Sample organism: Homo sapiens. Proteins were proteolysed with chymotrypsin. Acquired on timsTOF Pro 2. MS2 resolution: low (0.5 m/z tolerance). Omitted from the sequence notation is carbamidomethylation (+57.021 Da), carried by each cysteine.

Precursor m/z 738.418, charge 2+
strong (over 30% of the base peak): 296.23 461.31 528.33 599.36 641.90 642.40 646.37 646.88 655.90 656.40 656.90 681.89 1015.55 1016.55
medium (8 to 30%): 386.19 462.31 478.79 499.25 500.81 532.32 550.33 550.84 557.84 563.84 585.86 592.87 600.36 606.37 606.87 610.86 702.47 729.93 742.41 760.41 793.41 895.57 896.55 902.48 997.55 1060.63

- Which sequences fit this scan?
  IAACTEKKIPVVF - secure, 99%

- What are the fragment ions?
  655.90 -> b(12)^2+ | 461.31 -> y(4) | 1015.55 -> b(9) | 1016.55 -> b(9) M+1 | 646.37 -> b(6) or y(11)^2+ | 681.89 -> y(12)^2+ | 606.37 -> b(11)^2+ | 902.48 -> b(8) | 462.31 -> y(4) M+1 | 1060.63 -> y(9) | 610.86 -> y(10)^2+ | 702.47 -> y(6) | 997.55 -> b(9)-H2O | 499.25 -> b(5)-H2O

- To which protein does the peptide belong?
  S-formylglutathione hydrolase (ESD, P10768), residues 240 to 252.

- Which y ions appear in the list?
  y4, y6, y9, y10 and y12.